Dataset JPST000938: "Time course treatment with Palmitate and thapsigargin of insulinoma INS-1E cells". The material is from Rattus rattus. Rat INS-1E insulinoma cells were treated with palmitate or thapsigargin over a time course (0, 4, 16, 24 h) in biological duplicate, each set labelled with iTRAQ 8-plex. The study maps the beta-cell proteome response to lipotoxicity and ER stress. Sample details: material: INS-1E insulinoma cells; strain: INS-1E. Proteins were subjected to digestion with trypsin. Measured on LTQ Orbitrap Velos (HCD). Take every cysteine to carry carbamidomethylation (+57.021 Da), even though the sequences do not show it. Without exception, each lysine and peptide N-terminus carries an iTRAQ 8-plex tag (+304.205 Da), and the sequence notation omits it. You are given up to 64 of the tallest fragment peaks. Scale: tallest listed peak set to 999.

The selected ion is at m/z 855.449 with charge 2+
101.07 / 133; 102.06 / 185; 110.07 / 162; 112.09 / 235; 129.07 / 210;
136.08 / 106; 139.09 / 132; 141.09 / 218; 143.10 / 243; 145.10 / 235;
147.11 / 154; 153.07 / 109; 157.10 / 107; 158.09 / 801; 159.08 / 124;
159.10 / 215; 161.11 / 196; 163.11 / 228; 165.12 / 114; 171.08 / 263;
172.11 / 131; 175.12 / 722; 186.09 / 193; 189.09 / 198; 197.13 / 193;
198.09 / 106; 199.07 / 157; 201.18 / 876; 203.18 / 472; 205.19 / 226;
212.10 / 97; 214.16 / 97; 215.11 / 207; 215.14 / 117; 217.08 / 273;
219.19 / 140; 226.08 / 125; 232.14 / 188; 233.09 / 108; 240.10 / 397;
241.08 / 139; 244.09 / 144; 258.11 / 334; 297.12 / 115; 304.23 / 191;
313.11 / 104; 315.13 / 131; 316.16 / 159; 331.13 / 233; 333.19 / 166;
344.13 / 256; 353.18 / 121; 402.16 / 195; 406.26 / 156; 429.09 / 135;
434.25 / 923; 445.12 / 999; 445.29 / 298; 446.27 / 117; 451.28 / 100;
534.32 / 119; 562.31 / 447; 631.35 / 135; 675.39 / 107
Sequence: EQLSTSENALTGR (prob. 99%)
Modifications: only the fixed ones
Chemical formula: C63[13C]7H120N21[15N]O27
Theoretical neutral mass: 1708.8898 Da
Matched intensity: 37%
Cleavages seen: 8 of 12
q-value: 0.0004
Source protein: Aryl hydrocarbon receptor nuclear translocator (Arnt, P41739)
Location: 223-235
Peaks accounted for:
101.07 / 133 "imm. Q"; 102.06 / 185 "imm. E"; 110.07 / 162 "?"; 112.09 / 235 "imm. R-NH3"; 129.07 / 210 "?";
136.08 / 106 "?"; 139.09 / 132 "?"; 141.09 / 218 "?"; 143.10 / 243 "?"; 145.10 / 235 "?";
147.11 / 154 "?"; 153.07 / 109 "?"; 157.10 / 107 "?"; 158.09 / 801 "y1-NH3"; 159.08 / 124 "?";
159.10 / 215 "?"; 161.11 / 196 "?"; 163.11 / 228 "?"; 165.12 / 114 "?"; 171.08 / 263 "?";
172.11 / 131 "?"; 175.12 / 722 "y1"; 186.09 / 193 "?"; 189.09 / 198 "?"; 197.13 / 193 "?";
198.09 / 106 "?"; 199.07 / 157 "?"; 201.18 / 876 "?"; 203.18 / 472 "?"; 205.19 / 226 "?";
212.10 / 97 "?"; 214.16 / 97 "?"; 215.11 / 207 "y2-NH3"; 215.14 / 117 "?"; 217.08 / 273 "?";
219.19 / 140 "?"; 226.08 / 125 "?"; 232.14 / 188 "y2"; 233.09 / 108 "?"; 240.10 / 397 "?";
241.08 / 139 "?"; 244.09 / 144 "?"; 258.11 / 334 "?"; 297.12 / 115 "int. ENA-H2O"; 304.23 / 191 "?";
313.11 / 104 "int. SEN-H2O"; 315.13 / 131 "int. ENA"; 316.16 / 159 "y3-NH3"; 331.13 / 233 "int. SEN"; 333.19 / 166 "y3";
344.13 / 256 "?"; 353.18 / 121 "?"; 402.16 / 195 "int. SENA"; 406.26 / 156 "a1"; 429.09 / 135 "?";
434.25 / 923 "b1"; 445.12 / 999 "?"; 445.29 / 298 "?"; 446.27 / 117 "y4"; 451.28 / 100 "?";
534.32 / 119 "a2"; 562.31 / 447 "b2"; 631.35 / 135 "y6"; 675.39 / 107 "b3"